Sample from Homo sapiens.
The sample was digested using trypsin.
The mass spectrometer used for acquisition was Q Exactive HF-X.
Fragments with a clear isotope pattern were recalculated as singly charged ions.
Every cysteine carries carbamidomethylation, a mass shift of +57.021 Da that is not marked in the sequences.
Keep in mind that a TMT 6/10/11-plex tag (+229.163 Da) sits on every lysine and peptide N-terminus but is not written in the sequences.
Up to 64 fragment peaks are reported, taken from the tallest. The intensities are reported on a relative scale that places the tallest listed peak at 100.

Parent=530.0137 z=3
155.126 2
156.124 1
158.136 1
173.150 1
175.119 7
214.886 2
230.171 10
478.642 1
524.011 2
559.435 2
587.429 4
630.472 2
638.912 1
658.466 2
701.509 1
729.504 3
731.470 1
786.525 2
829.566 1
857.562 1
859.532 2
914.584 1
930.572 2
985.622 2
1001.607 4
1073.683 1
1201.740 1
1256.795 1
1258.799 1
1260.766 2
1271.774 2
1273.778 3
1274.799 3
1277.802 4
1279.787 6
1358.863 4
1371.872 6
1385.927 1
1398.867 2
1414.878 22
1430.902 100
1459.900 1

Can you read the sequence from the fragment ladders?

The 3+ precursor at m/z 530.0137 corresponds to a neutral mass of 1587.019 Da.

y series from the C-terminal end, starting value H2O + H+ (19.018):
y1 175.119: +156.101 = R
y(n) 731.470: +556.351 = a gap that this step does not resolve
y(n) 859.532: +128.062 = a gap that fits Q, or A + G (order open)
y(n) 930.572: +71.040 = A
y(n) 1001.607: +71.035 = A
Between the last y ion and the whole peptide (MH+): 586.42 = K(+229.16) with the terminal +229.16

b ions in order from the N-terminus, measured from a proton (1.007):
b1 587.429: +586.422 = K(+229.16) with the terminal +229.16
b2 658.466: +71.037 = A
b3 729.504: +71.038 = A
b4 786.525: +57.021 = G
b5 857.562: +71.037 = A
b6 914.584: +57.022 = G
b7 985.622: +71.038 = A
Subtracting water and the last b ion from MH+: 584.39 = a gap that this step does not resolve

The complement of y 175.119 lies 428.29 from b 985.622: a gap that fits A + K(+229.16) (order open)

Partial sequence: KAAGAGA{428.29}R.

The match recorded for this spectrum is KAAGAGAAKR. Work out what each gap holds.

The gap of 428.29 is AK[TMT6plex], calculated 428.295.
The peptide's calculated mass is 1587.019 Da.

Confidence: 99%
Explained peaks: y1 = 175.12, tag ion = 230.17, p-H2O 3+ = 524.01, a1 = 559.44, b1 = 587.43, a2 = 630.47, b2 = 658.47, a3 = 701.51, b3 = 729.50, y5 = 731.47, b4 = 786.53, a5 = 829.57, b5 = 857.56, y7 = 859.53, b6 = 914.58, y8 = 930.57, b7 = 985.62, y9 = 1001.61